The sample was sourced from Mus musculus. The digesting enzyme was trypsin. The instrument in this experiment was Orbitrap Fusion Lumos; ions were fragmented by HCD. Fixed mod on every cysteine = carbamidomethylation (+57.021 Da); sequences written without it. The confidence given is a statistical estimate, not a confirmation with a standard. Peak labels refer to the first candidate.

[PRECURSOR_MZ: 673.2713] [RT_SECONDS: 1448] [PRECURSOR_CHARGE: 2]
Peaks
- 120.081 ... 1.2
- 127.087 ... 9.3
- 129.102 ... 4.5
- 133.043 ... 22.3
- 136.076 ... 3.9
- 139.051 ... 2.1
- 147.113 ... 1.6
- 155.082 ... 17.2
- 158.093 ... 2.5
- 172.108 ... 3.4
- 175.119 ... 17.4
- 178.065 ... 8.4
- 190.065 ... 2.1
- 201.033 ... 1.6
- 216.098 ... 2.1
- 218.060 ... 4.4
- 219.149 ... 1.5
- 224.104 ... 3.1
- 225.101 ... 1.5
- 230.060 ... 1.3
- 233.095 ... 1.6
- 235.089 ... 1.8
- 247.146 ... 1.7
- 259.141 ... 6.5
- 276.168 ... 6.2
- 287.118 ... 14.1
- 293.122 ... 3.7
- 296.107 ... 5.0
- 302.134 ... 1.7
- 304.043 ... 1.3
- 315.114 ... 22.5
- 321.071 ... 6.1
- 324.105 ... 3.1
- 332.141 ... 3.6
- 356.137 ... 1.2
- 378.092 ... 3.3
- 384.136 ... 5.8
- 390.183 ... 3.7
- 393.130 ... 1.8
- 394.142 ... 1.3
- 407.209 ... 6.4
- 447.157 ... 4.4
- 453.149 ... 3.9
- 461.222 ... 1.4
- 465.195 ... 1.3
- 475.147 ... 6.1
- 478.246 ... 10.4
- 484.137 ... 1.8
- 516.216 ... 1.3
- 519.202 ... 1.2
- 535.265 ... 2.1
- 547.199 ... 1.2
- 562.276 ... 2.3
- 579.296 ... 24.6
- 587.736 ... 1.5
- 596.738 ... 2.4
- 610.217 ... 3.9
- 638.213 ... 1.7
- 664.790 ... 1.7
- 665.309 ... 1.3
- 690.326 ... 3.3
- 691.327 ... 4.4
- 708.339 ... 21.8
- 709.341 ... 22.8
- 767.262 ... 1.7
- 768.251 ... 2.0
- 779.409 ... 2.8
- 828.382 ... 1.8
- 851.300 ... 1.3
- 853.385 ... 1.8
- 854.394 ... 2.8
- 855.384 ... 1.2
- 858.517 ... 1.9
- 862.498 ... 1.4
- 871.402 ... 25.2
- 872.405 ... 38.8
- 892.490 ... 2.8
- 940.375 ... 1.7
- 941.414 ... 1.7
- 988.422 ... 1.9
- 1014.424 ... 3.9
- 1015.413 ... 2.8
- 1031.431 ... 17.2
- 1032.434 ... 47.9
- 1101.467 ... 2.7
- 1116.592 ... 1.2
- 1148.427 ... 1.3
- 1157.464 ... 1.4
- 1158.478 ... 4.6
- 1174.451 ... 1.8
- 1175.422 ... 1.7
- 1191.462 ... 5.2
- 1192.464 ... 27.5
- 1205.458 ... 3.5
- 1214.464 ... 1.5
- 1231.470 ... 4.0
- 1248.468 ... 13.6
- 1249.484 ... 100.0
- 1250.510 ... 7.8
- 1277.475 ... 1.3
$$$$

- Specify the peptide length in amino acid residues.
  11 amino acid residues.

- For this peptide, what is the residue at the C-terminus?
  Arginine, R.

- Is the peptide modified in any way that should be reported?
  None to report.

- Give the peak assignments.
  175.119 [y1 +R], 276.168 [y2 +T], 407.209 [y3 +M], 478.246 [y4 +A], 579.296 [y5 +T], 708.339 [y6 +E], 871.402 [y7 +Y], 1031.431 [y8 +C], 516.216 [y8++], 1191.462 [y9 +C], 1248.468 [y10 +G], 155.082 [b2 +PG], 315.114 [b3 +C], 475.147 [b4 +C], 638.213 [b5 +Y], 767.262 [b6 +E], 158.093 [y1-NH3], 259.141 [y2-NH3], 390.183 [y3-NH3], 461.222 [y4-NH3], 562.276 [y5-NH3], 690.326 [y6-H2O], 853.385 [y7-H2O], 1174.451 [y9-NH3], 1231.470 [y10-NH3], 127.087 [a2], 287.118 [a3], 610.217 [a5], 302.134 [internal ETA], 378.092 [internal GCC], 453.149 [internal CYE], 484.137 [internal CCY], 133.043 [imm. C(cam)], 136.076 [imm. Y]

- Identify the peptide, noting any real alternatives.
  PGCCYETAMTR [99%]

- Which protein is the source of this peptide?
  Peroxisomal carnitine O-octanoyltransferase (Crot, Q9DC50), residues 435 to 445.

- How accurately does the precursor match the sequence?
  The error is +1.5 ppm relative to the theoretical m/z of 673.2703.

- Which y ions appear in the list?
  y1, y2, y3, y4, y5, y6, y7, y8, y9 and y10.

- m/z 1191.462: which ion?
  The annotation at m/z 1191.462 is y9, which stands for the last 9 residues (CCYETAMTR), charge 1+.